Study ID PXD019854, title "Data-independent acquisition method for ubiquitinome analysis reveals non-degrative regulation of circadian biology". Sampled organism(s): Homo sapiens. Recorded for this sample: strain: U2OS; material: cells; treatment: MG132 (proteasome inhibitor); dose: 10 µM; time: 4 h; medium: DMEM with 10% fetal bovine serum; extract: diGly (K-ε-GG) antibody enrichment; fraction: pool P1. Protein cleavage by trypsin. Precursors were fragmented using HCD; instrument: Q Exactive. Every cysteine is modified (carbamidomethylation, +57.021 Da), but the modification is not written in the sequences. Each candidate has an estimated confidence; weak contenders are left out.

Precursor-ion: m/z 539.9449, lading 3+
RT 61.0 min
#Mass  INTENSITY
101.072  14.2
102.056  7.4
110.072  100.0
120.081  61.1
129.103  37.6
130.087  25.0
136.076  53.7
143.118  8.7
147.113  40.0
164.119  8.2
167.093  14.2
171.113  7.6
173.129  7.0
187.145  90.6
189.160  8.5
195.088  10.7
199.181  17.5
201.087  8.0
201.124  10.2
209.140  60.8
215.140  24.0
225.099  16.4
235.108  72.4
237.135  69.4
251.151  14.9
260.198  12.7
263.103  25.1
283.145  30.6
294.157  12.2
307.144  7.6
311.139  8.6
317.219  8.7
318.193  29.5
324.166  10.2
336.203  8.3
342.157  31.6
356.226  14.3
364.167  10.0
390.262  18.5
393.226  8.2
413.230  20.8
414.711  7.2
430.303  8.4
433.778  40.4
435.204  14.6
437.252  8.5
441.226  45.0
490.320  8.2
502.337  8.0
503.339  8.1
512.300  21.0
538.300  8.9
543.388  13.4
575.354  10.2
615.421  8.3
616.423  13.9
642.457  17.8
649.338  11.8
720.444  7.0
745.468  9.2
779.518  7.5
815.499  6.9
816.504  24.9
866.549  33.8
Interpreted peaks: 147.113 y1 +K; 307.144 y2 +C; 364.167 y3 +G; 435.204 y4 +A; 649.338 y6 +TI; 311.139 b2 +YF; 129.103 y1-H2O; 130.087 y1-NH3; 283.145 a2; 110.072 immonium H; 120.081 immonium F; 136.076 immonium Y
Interpretation: YFLHTGHLTIAGCK
Reliability: 0.90
Not ruled out: none close
Formula: C74H112N20O19S | Error: -0.3 ppm | Matched intensity: 29% | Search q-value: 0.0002 | Neutral mass: 1616.813 Da | Order taken from the database: Y1-F2, L3-L8, T9-I10